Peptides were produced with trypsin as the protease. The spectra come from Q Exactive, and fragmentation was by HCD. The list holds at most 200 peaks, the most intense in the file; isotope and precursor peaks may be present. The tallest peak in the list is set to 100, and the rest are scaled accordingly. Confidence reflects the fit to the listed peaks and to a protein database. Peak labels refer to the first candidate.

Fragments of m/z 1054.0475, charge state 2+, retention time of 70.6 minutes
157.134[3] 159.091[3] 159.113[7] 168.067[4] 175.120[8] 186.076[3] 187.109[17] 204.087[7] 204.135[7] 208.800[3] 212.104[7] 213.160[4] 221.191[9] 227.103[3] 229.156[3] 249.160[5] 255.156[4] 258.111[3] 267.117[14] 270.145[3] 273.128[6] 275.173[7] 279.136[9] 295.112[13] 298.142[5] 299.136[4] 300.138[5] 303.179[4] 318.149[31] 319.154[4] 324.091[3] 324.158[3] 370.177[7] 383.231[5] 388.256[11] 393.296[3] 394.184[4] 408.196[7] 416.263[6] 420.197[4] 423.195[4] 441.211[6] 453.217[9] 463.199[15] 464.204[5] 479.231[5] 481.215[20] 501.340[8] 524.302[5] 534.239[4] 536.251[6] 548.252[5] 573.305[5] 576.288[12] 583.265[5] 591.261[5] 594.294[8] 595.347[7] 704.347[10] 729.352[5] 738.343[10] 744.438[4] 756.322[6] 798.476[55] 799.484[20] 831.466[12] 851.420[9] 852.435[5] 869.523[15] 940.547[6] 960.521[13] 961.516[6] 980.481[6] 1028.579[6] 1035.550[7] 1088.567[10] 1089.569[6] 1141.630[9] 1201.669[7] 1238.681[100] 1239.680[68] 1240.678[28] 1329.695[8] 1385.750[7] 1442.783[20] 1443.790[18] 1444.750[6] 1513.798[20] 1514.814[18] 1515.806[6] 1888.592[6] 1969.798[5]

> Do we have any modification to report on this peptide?
No.

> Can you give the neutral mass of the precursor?
Subtract 1.00728 from the m/z and multiply the result by 2: 2106.080 Da.

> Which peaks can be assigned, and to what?
204.135 is y2 +GK | 275.173 is y3 +A | 388.256 is y4 +L | 501.340 is y5 +L | 798.476 is y8 +PEA | 869.523 is y9 +A | 940.547 is y10 +A | 1141.630 is y12 +NS | 1238.681 is y13 +P | 1385.750 is y14 +F | 1442.783 is y15 +G | 1513.798 is y16 +A | 187.109 is b2 +SV | 318.149 is b3 +M | 481.215 is b4 +Y | 594.294 is b5 +I | 300.138 is b3-H2O | 463.199 is b4-H2O | 576.288 is b5-H2O | 704.347 is b7-H2O | 851.420 is b8-H2O | 159.113 is a2 | 453.217 is a4 | 212.104 is int PN | 227.103 is int PE | 267.117 is int MY-CO | 295.112 is int MY | 298.142 is int APE | 299.136 is int PNS | 370.177 is int PNSA | 394.184 is int VMY | 408.196 is int MYI | 441.211 is int PNSAA | 479.231 is int MYIA | 595.347 is int PEALLA | 319.154 is b3 M+1 | 464.204 is b4-H2O M+1 | 799.484 is y8 M+1 | 1239.680 is y13 M+1 | 1240.678 is y13 M+2 | 1443.790 is y15 M+1 | 1514.814 is y16 M+1 | 1515.806 is y16 M+2

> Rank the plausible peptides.
SVMYIAGFPNSAAPEALLAGK
Estimated confidence: very strong